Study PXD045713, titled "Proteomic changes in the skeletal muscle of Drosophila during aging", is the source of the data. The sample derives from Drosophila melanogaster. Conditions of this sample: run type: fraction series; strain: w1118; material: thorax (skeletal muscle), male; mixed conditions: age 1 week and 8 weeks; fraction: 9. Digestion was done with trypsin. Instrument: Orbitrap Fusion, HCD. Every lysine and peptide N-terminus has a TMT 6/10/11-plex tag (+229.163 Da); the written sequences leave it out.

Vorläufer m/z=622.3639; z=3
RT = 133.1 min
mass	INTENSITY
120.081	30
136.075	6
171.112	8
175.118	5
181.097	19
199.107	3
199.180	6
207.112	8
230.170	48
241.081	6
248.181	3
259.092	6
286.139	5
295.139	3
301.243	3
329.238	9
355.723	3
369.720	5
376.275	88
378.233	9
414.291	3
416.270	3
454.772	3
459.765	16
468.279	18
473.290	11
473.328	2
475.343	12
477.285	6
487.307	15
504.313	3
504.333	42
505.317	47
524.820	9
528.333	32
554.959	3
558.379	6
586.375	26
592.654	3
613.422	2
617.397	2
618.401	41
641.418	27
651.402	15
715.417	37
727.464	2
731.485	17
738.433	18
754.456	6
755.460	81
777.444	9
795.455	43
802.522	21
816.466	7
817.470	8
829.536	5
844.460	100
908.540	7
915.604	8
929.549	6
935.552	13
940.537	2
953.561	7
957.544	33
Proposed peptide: VSGLEELIGSFQK (confidence 0.99)
PTMs: only the fixed ones
Calculated mass: 1864.0712 Da
Intensity explained: 56%
Neutral mass: 1864.070 Da
Annotation: 120.08 (immonium F) | 171.11 (int GL) | 230.17 (tag ion) | 241.08 (int EE-H2O) | 259.09 (int EE) | 301.24 (a1) | 329.24 (b1) | 369.72 (y4^2) | 376.28 (y1) | 416.27 (b2) | 454.77 (y6^2) | 473.29 (b3) | 487.31 (y2-NH3) | 504.33 (y2) | 558.38 (a4) | 586.38 (b4) | 651.40 (y3) | 715.42 (b5) | 738.43 (y4) | 777.44 (y5-H2O) | 795.46 (y5) | 816.47 (a6) | 817.47 (a6 M+1) | 844.46 (b6) | 908.54 (y6) | 929.55 (a7) | 957.54 (b7)